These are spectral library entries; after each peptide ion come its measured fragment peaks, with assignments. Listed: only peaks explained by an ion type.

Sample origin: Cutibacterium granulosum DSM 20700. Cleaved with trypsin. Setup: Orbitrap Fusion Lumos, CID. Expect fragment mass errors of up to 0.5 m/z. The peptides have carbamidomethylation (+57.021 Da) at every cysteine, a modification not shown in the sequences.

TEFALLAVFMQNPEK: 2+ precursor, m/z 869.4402
373.24, 66% "y3"
421.31, 21% "a4"
487.30, 96% "y4"
544.32, 22% "b5-H2O"
615.35, 37% "y5"
675.36, 25% "b6"
746.50, 92% "b7 or y6"
845.58, 60% "b8"
860.73, 23% "parent-H2O++"
876.51, 26% "y7-NH3"
893.52, 100% "y7"
992.64, 74% "y8 or b9"
1063.51, 51% "y9"
1123.65, 65% "b10"
1251.77, 74% "b11"
1252.84, 21% "b11 13C"
1365.72, 59% "b12"
Estimated confidence: 0.90